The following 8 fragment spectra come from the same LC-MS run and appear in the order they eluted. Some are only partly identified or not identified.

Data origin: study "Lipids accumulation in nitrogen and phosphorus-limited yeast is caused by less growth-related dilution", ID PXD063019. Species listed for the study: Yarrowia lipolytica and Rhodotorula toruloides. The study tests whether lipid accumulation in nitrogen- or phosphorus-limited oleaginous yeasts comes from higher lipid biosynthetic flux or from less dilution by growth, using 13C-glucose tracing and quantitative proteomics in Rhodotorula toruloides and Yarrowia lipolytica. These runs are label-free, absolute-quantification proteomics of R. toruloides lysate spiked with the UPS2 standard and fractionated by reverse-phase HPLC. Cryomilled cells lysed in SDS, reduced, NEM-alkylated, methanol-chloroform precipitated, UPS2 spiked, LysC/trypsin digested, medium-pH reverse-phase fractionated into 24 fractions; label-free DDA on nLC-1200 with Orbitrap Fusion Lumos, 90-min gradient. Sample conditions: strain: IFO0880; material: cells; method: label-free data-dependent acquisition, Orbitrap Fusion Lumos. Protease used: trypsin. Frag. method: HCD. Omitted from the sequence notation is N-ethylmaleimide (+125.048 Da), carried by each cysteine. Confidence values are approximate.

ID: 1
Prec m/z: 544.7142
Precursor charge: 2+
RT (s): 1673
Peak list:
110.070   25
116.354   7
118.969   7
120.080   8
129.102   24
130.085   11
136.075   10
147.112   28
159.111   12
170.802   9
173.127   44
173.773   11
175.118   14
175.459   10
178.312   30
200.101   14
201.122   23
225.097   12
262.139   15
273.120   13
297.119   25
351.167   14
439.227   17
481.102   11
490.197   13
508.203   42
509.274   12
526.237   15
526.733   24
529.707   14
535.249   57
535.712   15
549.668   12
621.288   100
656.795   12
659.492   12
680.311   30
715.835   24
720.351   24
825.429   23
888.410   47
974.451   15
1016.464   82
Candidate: none found

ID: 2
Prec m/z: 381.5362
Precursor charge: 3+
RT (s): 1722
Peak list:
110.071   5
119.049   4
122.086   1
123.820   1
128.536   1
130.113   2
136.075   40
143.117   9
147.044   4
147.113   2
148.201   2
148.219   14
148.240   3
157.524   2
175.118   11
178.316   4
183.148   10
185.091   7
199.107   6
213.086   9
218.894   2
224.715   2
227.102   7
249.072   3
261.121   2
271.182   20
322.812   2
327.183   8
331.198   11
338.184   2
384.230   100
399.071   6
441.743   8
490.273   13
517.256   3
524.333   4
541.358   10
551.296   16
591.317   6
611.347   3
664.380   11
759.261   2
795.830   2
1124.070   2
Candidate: YPDPEPIRR (90%)
Chemical formula: C51H79N15O15 | Calculated mass: 1141.5880 Da
Fragment matches:
175.118  y1
541.358  y4
271.182  y4 2+
384.230  y6 2+
441.743  y7 2+
490.273  y8 2+
327.183  y8 3+
261.121  b2
524.333  y4-NH3
185.091  int. PD-CO
199.107  int. PE-CO
213.086  int. PD
227.102  int. PE
136.075  immonium Y

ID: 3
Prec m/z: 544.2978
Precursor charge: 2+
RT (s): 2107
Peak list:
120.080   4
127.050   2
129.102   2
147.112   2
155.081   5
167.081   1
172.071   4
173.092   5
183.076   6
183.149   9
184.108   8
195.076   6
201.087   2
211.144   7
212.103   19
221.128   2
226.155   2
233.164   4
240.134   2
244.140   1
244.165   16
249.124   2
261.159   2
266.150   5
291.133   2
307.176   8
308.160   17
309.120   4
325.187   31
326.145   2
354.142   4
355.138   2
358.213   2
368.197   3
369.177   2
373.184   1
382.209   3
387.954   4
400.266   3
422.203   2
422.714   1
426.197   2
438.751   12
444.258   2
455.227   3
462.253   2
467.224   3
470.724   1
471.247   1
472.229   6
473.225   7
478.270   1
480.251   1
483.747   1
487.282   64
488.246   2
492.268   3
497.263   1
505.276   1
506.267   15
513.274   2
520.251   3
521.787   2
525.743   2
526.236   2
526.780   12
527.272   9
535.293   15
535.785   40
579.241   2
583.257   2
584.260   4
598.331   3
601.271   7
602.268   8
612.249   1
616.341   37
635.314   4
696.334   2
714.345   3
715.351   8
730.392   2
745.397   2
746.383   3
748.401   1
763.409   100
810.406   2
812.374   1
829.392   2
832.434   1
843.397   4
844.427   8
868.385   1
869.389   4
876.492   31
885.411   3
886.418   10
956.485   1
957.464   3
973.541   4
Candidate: none found

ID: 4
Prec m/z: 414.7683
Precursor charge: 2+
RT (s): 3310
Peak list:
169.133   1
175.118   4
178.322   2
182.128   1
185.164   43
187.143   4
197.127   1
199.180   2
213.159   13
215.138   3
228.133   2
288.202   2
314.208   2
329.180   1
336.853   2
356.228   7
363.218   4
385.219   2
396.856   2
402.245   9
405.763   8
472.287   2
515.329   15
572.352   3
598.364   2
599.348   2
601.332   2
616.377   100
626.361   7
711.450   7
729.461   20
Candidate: VLTLNLR (95%)
Chemical formula: C37H69N11O10 | Calculated mass: 827.5229 Da
Fragment matches:
175.118  y1
288.202  y2
402.245  y3
515.329  y4
616.377  y5
729.461  y6
213.159  b2
314.208  b3
385.219  y3-NH3
598.364  y5-H2O
599.348  y5-NH3
711.450  y6-H2O
356.228  y6-H2O 2+
185.164  a2
405.763  p-H2O 2+
187.143  int. LT-CO
197.127  int. LT-H2O
215.138  int. LT
228.133  int. LN
329.180  int. TLN

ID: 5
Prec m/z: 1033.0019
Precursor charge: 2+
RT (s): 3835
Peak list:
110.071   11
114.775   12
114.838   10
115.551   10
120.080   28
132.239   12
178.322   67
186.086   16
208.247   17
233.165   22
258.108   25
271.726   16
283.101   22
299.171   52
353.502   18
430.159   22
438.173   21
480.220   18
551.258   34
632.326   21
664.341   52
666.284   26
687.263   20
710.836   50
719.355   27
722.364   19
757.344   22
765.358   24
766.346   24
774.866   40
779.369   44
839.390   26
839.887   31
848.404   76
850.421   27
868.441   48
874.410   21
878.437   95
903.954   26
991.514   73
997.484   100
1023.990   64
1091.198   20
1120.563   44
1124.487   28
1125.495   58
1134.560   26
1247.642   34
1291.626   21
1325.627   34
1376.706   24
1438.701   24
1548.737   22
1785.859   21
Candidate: no peptide assigned

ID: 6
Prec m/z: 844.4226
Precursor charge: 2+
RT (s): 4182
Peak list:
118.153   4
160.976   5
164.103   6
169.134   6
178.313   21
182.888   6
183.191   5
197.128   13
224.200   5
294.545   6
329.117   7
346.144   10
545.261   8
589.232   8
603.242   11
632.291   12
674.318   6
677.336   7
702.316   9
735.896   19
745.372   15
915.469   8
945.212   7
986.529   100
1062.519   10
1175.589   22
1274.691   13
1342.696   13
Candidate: no confident match

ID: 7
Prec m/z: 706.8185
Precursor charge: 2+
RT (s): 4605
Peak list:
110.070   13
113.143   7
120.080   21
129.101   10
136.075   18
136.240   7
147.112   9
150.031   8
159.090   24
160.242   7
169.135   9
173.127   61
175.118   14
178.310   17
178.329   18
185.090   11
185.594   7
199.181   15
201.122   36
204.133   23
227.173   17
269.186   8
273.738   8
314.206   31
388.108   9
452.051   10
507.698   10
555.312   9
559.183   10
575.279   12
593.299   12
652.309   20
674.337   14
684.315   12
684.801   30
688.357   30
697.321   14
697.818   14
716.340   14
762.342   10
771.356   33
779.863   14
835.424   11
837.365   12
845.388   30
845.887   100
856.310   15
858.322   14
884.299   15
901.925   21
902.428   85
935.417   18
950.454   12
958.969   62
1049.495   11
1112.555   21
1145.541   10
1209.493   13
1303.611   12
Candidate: no peptide assigned

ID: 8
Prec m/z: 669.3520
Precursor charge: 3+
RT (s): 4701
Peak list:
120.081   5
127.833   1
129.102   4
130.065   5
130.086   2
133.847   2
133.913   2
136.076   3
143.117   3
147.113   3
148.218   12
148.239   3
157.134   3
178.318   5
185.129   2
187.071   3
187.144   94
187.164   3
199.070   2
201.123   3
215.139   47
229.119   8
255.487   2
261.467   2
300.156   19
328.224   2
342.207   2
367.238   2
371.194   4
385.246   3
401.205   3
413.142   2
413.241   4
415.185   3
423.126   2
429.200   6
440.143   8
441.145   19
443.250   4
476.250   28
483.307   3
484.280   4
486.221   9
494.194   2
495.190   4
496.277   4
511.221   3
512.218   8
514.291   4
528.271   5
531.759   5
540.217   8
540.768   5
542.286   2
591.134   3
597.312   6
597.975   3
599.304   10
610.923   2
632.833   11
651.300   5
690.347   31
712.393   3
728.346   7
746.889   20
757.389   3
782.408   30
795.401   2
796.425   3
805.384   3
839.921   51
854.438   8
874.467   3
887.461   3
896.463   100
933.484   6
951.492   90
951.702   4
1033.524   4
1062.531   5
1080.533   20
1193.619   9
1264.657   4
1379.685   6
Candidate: unassigned